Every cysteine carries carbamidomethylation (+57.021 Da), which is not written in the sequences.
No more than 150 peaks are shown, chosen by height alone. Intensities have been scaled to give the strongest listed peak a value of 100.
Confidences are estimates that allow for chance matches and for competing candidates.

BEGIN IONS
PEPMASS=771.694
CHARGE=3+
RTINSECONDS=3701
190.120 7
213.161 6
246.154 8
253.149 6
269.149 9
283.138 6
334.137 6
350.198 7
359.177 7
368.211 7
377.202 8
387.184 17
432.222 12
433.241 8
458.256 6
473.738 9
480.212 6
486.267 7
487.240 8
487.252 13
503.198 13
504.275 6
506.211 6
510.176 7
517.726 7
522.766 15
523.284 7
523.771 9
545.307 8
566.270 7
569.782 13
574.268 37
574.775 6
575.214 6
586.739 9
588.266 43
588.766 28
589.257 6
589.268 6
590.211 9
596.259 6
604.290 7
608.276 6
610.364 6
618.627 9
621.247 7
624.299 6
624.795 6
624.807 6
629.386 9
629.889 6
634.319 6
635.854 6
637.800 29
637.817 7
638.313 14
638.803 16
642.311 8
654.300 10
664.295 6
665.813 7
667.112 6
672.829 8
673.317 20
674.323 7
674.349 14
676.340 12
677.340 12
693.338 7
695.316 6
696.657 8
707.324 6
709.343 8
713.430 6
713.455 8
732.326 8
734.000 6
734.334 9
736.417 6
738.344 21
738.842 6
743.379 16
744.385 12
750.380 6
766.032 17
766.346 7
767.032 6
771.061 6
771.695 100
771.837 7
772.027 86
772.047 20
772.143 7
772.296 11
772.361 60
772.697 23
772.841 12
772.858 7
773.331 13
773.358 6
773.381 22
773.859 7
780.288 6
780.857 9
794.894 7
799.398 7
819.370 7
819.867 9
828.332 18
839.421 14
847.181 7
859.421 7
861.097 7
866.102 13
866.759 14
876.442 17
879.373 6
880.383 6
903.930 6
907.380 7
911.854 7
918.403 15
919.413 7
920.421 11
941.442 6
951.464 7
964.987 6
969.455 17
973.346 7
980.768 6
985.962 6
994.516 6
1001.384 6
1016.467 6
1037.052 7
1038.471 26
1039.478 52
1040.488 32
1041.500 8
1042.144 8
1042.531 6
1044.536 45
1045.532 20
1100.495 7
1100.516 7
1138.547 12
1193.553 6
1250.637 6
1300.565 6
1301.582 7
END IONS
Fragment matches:
246.154: y2
432.222: y4
545.307: y5
676.340: y6
839.421: y7
1039.478: y9
1138.547: y10
569.782: y10(2+)
638.313: y11(2+)
743.379: y13(2+)
985.962: y17(2+)
1100.495: y19(2+)
734.000: y19(3+)
503.198: b4
828.332: b7
1038.471: b9
588.266: b10(2+)
637.800: b11(2+)
673.317: b12(2+)
819.370: b14(2+)
941.442: b16(2+)
907.380: b8-H2O
766.032: precursor-NH3(3+)
771.695: precursor(3+)
588.766: b10(2+) 13C
589.268: b10(2+) 13C2
734.334: y19(3+) 13C
772.027: precursor(3+) 13C
819.867: b14(2+) 13C
1040.488: y9 13C
1041.500: y9 13C2
Proposed sequence: LDNCHSTPLHVAEYMLDAAR (0.99)
Elemental formula: C98H153N29O32S2
Monoisotopic mass: 2312.0678 Da
Explained intensity: 36%
Bond coverage: 13 of 19
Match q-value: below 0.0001
Protein: Glycogen debranching enzyme (AGL, P35573)

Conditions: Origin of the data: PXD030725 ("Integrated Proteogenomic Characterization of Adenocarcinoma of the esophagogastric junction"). The material is from Homo sapiens. Experimental condition: material: esophagogastric junction tissue. Protease used: trypsin. Instrument of acquisition: autoflex.